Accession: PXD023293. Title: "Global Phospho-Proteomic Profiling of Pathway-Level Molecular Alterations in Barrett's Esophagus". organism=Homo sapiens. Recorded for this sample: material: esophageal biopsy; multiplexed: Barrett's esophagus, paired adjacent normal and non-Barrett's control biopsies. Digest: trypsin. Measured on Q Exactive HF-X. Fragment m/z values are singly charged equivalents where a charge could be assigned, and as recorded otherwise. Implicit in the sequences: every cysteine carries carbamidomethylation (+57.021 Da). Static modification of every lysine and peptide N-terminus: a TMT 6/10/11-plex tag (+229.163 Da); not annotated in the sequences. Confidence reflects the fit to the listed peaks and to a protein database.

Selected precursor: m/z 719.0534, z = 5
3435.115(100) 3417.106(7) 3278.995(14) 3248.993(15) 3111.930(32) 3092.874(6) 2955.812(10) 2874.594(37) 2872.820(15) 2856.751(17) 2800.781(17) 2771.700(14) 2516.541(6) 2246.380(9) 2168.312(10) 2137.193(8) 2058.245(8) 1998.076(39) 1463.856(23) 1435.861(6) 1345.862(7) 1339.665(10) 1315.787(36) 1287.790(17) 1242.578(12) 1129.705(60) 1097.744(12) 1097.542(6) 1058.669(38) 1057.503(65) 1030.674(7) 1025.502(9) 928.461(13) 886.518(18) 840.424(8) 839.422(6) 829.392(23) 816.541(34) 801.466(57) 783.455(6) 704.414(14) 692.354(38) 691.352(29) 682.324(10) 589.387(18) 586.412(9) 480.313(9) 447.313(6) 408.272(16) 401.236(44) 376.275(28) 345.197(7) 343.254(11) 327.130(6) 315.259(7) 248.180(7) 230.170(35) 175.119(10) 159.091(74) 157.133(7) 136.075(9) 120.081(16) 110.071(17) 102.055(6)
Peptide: IHPVDKLTIQGLKDFTPGKPLK
Match confidence: 0.90
Mods: only the fixed ones
Theoretical neutral mass: 3590.2302 Da
Mass error: +0.1 ppm
Matched intensity: 20%
Bond coverage: 7 of 21
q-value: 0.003
Protein: Aconitate hydratase, mitochondrial (ACO2, Q99798)
Position in protein: 718-739
Species: Homo sapiens
Peak annotations: 1315.79 is b18-H2O++ | 230.17 is cleaved tag | 3111.93 is y20 | 376.28 is y1 | 2800.78 is y17 | 110.07 is Imm-H | 120.08 is Imm-F | 3248.99 is y21 | 1097.74 is y6 | 343.25 is b1 | 2246.38 is b14 | 480.31 is b2 | 586.41 is y3 | 1345.86 is y8 | 315.26 is a1